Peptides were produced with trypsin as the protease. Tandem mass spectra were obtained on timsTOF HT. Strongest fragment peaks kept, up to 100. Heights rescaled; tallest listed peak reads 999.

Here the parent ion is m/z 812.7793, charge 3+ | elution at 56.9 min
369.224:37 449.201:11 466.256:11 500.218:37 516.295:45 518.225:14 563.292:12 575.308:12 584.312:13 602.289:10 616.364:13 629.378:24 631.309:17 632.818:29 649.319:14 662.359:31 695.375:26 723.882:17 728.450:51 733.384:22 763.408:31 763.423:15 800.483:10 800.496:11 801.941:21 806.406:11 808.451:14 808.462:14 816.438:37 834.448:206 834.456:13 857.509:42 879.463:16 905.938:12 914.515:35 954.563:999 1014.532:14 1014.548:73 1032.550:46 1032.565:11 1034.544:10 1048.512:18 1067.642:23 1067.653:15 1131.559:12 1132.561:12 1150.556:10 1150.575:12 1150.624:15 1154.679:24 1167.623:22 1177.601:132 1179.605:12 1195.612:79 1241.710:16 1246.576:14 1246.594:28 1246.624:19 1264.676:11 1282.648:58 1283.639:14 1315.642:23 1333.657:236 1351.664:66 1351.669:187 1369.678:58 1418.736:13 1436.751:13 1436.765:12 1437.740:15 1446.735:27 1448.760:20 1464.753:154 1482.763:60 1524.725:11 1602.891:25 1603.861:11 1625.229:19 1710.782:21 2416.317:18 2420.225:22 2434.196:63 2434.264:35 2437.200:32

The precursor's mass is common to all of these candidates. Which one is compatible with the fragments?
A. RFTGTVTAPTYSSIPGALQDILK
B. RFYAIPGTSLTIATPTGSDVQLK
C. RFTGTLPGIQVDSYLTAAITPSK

Answer: A
Number of matched b and y ions: 19 for A, 1 for B and 2 for C.

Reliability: 0.99
Fragment annotation: 616.364: y5 | 800.483: y7 | 857.509: y8 | 954.563: y9 | 1067.642: y10 | 1154.679: y11 | 1241.710: y12 | 1602.891: y15 | 801.941: y15++ | 563.292: b5 | 662.359: b6 | 763.408: b7 | 834.448: b8 | 466.256: b9++ | 1032.550: b10 | 1195.612: b11 | 1282.648: b12 | 1369.678: b13 | 1482.763: b14 | 879.463: y17-NH3++ | 816.438: b8-H2O | 1014.532: b10-H2O | 1177.601: b11-H2O | 632.818: b12-H2O++ | 1351.664: b13-H2O | 1464.753: b14-H2O | 1167.623: a11 | 449.201: int. PTYS | 649.319: int. PTYSSI